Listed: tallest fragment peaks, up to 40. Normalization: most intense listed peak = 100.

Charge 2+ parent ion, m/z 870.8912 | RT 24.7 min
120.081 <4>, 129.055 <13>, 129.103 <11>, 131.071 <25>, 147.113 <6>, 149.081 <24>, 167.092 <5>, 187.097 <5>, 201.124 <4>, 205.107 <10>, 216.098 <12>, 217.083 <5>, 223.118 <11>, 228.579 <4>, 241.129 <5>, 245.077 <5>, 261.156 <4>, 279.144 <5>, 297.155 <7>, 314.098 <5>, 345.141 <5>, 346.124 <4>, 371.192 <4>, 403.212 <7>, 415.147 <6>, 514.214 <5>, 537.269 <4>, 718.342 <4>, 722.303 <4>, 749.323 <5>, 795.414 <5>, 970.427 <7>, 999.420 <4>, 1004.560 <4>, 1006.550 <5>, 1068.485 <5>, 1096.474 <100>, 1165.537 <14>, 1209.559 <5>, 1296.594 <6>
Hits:
* VTDESIPSYSGSDMPR, 90%
Monoisotopic mass: 1739.7672 Da | Precursor mass error: +0.4 ppm | Intensity explained: 37% | Bond coverage: 7 of 15 | Precursor neutral mass: 1739.768 Da
What each peak is:
* 403.212 = y3
* 749.323 = y7
* 999.420 = y9
* 1096.474 = y10
* 1209.559 = y11
* 1296.594 = y12
* 201.124 = b2
* 514.214 = b5-H2O
* 346.124 = int. TDE
Probably co-isolated: SQEEPKDTFEHDPSESIDEFNK (3+, m/z 870.05): y1 147.113, b2 216.098, y2 261.156, b3 345.141, y4 537.269, y9 1068.485, y10 1165.537

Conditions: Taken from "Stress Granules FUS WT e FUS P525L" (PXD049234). Sample from Homo sapiens. Sample conditions: material: stress granule immunoprecipitate; genotype: FUS wild type; treatment: anti-GFP pull-down (GFP-G3BP1); stress: sodium arsenite 0.5 mM. Peptides were generated by digestion with trypsin. The instrument was Orbitrap Exploris 480, and the fragmentation method was HCD.